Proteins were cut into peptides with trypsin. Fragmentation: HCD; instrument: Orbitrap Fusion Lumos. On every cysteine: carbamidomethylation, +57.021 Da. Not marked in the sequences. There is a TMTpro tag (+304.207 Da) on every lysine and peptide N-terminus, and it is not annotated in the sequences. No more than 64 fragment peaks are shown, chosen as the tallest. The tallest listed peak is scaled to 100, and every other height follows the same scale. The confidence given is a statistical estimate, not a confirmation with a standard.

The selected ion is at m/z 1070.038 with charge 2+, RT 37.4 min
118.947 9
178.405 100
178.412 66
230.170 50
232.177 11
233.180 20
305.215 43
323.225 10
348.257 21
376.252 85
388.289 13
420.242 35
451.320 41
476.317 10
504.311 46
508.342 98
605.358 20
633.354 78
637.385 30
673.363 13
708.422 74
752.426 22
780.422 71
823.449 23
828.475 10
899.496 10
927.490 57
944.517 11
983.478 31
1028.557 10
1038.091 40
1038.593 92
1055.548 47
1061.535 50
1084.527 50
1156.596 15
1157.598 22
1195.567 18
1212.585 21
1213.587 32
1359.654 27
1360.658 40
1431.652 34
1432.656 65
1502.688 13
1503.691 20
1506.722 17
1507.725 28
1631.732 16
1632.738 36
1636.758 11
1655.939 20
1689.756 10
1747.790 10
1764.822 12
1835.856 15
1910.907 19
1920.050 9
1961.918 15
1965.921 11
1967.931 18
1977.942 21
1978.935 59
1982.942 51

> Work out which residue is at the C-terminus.
That is lysine (K).

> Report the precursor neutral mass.
Computed: 2138.061 Da. Method: (m/z − 1.00728) × 2.

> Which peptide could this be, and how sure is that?
AQEFFQTCDAEGK [0.99]

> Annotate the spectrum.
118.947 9 unknown
178.405 100 unknown
178.412 66 unknown
230.170 50 unknown
232.177 11 unknown
233.180 20 unknown
305.215 43 whole tag
323.225 10 unknown
348.257 21 a1
376.252 85 b1
388.289 13 unknown
420.242 35 unknown
451.320 41 y1
476.317 10 a2
504.311 46 b2
508.342 98 y2
605.358 20 a3
633.354 78 b3
637.385 30 y3
673.363 13 unknown
708.422 74 y4
752.426 22 a4
780.422 71 b4
823.449 23 y5
828.475 10 unknown
899.496 10 a5
927.490 57 b5
944.517 11 unknown
983.478 31 y6
1028.557 10 unknown
1038.091 40 unknown
1038.593 92 unknown
1055.548 47 b6
1061.535 50 unknown
1084.527 50 y7
1156.596 15 b7
1157.598 22 unknown
1195.567 18 y8-17
1212.585 21 y8
1213.587 32 unknown
1359.654 27 y9
1360.658 40 y9+i
1431.652 34 b9
1432.656 65 unknown
1502.688 13 b10
1503.691 20 b10+i
1506.722 17 y10
1507.725 28 y10+i
1631.732 16 b11
1632.738 36 unknown
1636.758 11 unknown
1655.939 20 unknown
1689.756 10 unknown
1747.790 10 unknown
1764.822 12 unknown
1835.856 15 unknown
1910.907 19 unknown
1920.050 9 unknown
1961.918 15 unknown
1965.921 11 unknown
1967.931 18 unknown
1977.942 21 unknown
1978.935 59 unknown
1982.942 51 unknown

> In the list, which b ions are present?
b1, b2, b3, b4, b5, b6, b7, b9, b10 and b11.

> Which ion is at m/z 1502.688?
m/z 1502.688 is b10: the first 10 residues (AQEFFQTCDA), charge 1+.

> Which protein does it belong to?
EF-hand calcium-binding domain-containing protein 4B (CRACR2A, Q9BSW2), residues 55 to 67.

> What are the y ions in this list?
y1, y2, y3, y4, y5, y6, y7, y8, y9 and y10.